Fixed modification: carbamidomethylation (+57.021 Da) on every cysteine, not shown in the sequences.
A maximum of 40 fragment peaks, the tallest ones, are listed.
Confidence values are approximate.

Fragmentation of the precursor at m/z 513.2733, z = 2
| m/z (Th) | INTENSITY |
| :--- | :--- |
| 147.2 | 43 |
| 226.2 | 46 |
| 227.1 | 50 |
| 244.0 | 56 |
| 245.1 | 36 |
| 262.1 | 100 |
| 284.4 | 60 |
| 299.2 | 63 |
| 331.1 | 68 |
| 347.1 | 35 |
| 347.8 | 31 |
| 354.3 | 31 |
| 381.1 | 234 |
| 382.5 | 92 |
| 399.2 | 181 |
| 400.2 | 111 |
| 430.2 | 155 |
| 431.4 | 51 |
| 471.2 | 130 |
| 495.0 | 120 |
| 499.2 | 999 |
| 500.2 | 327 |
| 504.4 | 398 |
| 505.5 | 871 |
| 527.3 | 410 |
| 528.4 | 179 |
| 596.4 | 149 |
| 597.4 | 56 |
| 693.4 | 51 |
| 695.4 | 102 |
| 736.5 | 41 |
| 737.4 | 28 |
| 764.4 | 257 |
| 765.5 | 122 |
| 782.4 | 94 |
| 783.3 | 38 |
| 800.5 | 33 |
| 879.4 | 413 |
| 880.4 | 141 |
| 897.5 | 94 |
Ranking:
* SRSPAPPADK | 0.99
Modifications: none
Chemical formula: C43H72N14O15
Error: +1.8 ppm
From protein: Nuclear receptor corepressor 2 (NCOR2, Q9Y618)
Residues: 1023-1032
Taxon: Homo sapiens
Stretches of unproven order: S1-R2, P4-A5
Labelled peaks: 147.2 (y1), 226.2 (b2-H2O), 227.1 (b2-NH3), 262.1 (y2), 331.1 (b3), 430.2 (y4), 471.2 (a5), 499.2 (b5), 500.2 (b5 M+1), 504.4 (parent-H2O^2), 527.3 (y5), 528.4 (y5 M+1), 596.4 (b6), 597.4 (b6 M+1), 693.4 (b7), 695.4 (y7), 764.4 (b8), 765.5 (b8 M+1), 782.4 (y8), 783.3 (y8 M+1), 879.4 (b9), 880.4 (b9 M+1)

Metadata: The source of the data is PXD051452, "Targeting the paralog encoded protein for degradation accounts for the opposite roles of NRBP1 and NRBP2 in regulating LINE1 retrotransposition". Sampled organism(s): Homo sapiens. CHAPS lysis, anti-NRBP1/2 or IgG immunoprecipitation on Protein G Dynabeads, 4–12% Bis-Tris gel, in-gel trypsin digestion; nanoLC C18 on LTQ Orbitrap XL (TOP5) or Orbitrap Elite (TOP25), data-dependent acquisition. Experimental condition: strain: MCF-7; material: cells; extract: immunoprecipitate, in-gel trypsin digest. For digestion, trypsin was used. MS2 resolution: low (0.5 m/z tolerance).